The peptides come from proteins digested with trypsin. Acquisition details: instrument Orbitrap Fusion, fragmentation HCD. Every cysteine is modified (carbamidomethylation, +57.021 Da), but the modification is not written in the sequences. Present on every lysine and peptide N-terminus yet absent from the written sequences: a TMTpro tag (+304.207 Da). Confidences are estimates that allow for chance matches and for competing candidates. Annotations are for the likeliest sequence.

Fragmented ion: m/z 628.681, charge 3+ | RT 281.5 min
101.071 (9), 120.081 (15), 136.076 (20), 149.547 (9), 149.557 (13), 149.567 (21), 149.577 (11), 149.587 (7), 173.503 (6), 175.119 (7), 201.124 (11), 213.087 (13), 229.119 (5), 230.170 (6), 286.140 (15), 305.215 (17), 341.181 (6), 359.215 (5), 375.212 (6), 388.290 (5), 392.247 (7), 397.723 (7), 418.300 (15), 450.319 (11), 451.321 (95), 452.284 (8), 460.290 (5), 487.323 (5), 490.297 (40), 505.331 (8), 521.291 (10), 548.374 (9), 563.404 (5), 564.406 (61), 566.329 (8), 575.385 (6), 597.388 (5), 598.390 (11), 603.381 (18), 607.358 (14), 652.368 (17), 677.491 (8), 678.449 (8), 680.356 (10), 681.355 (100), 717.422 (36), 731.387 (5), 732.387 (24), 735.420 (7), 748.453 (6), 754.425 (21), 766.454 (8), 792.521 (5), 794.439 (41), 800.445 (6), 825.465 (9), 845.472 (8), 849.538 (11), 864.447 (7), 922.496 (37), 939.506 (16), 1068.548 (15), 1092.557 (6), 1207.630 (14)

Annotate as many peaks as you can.
y1 = 175.119, y4 = 460.290, y5 = 607.358, y6 = 754.425, y7 = 825.465, y8 = 939.506, y9 = 1068.548, b2 = 490.297, b3 = 603.381, b4 = 717.422, a3 = 575.385, imm(F) = 120.081, intact tag = 305.215

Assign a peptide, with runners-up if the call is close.
ANINVENAFFTLAR
Estimated confidence: 99%

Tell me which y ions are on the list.
y1, y4, y5, y6, y7, y8 and y9.